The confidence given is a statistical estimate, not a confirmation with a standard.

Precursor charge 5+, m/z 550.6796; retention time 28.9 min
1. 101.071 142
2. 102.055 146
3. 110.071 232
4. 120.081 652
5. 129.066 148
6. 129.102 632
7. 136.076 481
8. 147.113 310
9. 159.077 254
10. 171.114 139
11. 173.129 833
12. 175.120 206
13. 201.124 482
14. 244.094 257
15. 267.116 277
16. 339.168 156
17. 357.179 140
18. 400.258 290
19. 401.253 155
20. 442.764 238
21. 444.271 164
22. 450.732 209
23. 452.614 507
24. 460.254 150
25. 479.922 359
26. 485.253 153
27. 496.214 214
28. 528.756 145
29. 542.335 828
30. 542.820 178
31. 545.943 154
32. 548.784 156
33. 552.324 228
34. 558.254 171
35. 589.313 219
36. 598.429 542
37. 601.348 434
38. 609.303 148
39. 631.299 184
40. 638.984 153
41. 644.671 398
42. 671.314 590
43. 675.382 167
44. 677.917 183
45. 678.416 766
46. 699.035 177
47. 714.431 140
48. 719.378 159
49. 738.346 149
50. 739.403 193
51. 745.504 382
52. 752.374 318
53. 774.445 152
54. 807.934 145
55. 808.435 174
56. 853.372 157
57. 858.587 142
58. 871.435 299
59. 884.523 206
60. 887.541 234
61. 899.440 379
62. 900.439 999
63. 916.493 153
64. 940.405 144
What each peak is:
  175.120 y(1)
  675.382 y(5)
  774.445 y(6)
  887.541 y(7)
  444.271 y(7)^2
  739.403 y(12)^2
  807.934 y(13)^2
  644.671 y(16)^3
  699.035 y(17)^3
  558.254 b(5)
  542.335 y(4)-H2O
  102.055 E immonium
  110.071 H immonium
  120.081 F immonium
  136.076 Y immonium
  808.435 y(13)^2 13C
Match: TDLNNPYSMVHTENFVLVDKEKR
ID confidence: probable
Mods: none
Formula: C120H189N33O39S
Calculated mass: 2748.3541 Da
Error: +2.7 ppm
Intensity explained: 25%
Bond coverage: 9 of 22
From protein: Electron transport protein SCO1/SenC (Celly_1635, F0RAB5)

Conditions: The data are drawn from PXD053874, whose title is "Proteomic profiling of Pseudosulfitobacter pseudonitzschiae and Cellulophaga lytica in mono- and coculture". Species listed for the study: Cellulophaga lytica and Pseudosulfitobacter pseudonitzschiae. The sample: material: cells from agar colonies; medium: RMAR agar (1.2% agar). Cleaved with trypsin. Note that the data were acquired on Orbitrap Exploris 480 with HCD fragmentation.